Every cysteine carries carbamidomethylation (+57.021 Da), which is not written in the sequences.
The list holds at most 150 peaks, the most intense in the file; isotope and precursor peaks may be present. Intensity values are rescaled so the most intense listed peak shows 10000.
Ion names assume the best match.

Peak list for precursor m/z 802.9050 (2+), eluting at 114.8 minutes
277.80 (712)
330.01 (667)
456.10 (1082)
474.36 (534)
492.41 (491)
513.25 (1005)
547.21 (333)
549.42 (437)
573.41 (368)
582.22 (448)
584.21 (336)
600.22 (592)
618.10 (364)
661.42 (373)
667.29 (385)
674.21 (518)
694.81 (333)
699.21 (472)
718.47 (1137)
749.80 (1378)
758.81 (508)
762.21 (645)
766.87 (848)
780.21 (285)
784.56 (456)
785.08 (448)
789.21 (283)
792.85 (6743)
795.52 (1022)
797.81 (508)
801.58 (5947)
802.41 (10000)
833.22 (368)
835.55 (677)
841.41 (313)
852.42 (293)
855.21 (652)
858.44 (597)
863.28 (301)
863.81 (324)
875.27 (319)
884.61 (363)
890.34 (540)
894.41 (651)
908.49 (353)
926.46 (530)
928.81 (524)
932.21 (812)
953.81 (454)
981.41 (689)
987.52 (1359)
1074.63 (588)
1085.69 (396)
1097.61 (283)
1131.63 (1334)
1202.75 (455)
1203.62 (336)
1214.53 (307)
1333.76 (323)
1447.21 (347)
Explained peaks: 890.34 y7; 987.52 y8 +P; 1074.63 y9 +S; 1131.63 y10 +G; 1202.75 y11 +A; 1333.76 y12 +M; 667.29 y12(2+); 474.36 b5; 875.27 b9; 1085.69 b11 +PI; 1214.53 b12 +E; 456.10 b5-H2O; 513.25 b6-H2O; 600.22 b7-H2O; 1203.62 y11 isotope
Candidate sequences:
1) TGIMAGSPCPIEIMK - almost certain, 99%
PTMs: only the fixed ones
Theoretical neutral mass: 1603.7772 Da
Error: +11.4 ppm
Intensity explained: 18%
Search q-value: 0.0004
Organism: Desulfococcus multivorans
Observed mass: 1603.795 Da
Order taken from the database: T1-I3, P10-I11, I13-K15

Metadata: The analysed material came from Desulfococcus multivorans DSM 2059. Sample details: strain: 1be1 (DSM 2059); material: cells; extract: whole-cell lysate, tryptic digest (soluble proteins, shotgun). The peptides result from digestion with trypsin. Mass spectrometer: Bruker Daltonics amaZon series. Fragment tolerance: 0.5 m/z.